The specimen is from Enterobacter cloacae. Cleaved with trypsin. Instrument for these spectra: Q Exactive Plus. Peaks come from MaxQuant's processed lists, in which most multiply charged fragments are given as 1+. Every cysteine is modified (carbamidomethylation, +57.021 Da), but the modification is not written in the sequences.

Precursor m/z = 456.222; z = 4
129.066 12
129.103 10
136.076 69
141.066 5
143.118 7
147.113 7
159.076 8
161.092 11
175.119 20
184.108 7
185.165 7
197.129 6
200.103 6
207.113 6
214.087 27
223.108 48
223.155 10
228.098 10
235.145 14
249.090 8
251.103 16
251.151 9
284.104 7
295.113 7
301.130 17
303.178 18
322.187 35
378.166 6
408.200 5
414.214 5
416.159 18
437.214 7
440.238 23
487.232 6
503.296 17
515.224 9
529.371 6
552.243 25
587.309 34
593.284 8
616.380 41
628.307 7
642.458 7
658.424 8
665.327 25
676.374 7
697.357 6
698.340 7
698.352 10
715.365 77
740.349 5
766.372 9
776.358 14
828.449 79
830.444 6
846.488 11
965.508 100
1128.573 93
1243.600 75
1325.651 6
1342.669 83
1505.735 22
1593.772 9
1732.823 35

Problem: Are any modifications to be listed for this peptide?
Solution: No, there is none to report.

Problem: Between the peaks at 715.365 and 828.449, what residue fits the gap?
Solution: The observed gap, 113.084, agrees with the residue mass of leucine or isoleucine (L/I), 113.084.

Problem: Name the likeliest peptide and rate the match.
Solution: {"AGTSYVDYHIQFHQR": "99%"}

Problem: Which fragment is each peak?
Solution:
y7+	965.51
y8+	1128.57
y10+	1342.67
y6+	828.45
y5+	715.37
y9+	1243.60
Y immonium	136.08
SY-CO internal	223.11
y14-H2O+	1732.82
y4+	587.31
y3+	440.24
y11+	1505.74
y1+	175.12
y2+	303.18
DYH internal	416.16
YH internal	301.13
SY internal	251.10
b2+	129.07
HI-CO internal	223.16
VDYH internal	515.22
HI internal	251.15
GT internal	159.08
y5-NH3+	698.34
y10-NH3+	1325.65
YVD internal	378.17
YHI internal	414.21
GT-H2O internal	141.07

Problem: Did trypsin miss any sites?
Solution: Zero missed sites.